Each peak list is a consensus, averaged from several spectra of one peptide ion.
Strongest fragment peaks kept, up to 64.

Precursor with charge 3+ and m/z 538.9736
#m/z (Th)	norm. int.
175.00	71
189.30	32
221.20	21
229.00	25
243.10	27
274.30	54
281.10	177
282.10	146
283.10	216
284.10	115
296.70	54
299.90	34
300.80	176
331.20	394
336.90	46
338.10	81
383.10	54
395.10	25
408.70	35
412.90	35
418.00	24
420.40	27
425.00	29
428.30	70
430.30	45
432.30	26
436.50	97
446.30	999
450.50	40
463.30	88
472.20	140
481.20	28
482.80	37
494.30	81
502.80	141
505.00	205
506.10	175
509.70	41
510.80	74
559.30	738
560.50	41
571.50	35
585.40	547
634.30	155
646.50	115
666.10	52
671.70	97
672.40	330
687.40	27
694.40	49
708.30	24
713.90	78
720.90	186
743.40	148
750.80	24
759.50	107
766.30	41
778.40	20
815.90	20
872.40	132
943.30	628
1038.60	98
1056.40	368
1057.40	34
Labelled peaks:
  175.00 y1 +R
  331.20 y3 +GV
  446.30 y4 +D
  559.30 y5 +I
  672.40 y6 +L
  743.40 y7 +A
  713.90 y13^2
  430.30 b4
  646.50 b6 +TD
  759.50 b7 +I
  872.40 b8 +L
  943.30 b9 +A
  472.20 b9^2
  1056.40 b10 +L
  585.40 b11^2 +I
  671.70 b13^2 +DG
  720.90 b14^2 +V
  463.30 b9-H2O^2
  1038.60 b10-H2O
  1057.40 b10+i
Proposed sequence: STLQTDILALIDGVR
Conf.: firm
Formula: C70H123N19O24 | Theoretical neutral mass: 1613.8988 Da | Matched intensity: 65% | Residues the ladder does not order: S1-T2, L3-Q4, T5-D6

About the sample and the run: Organism of origin: Schizosaccharomyces pombe. Fragmentation mode: CID. Low-resolution MS/MS; allow 0.5 m/z on fragment masses.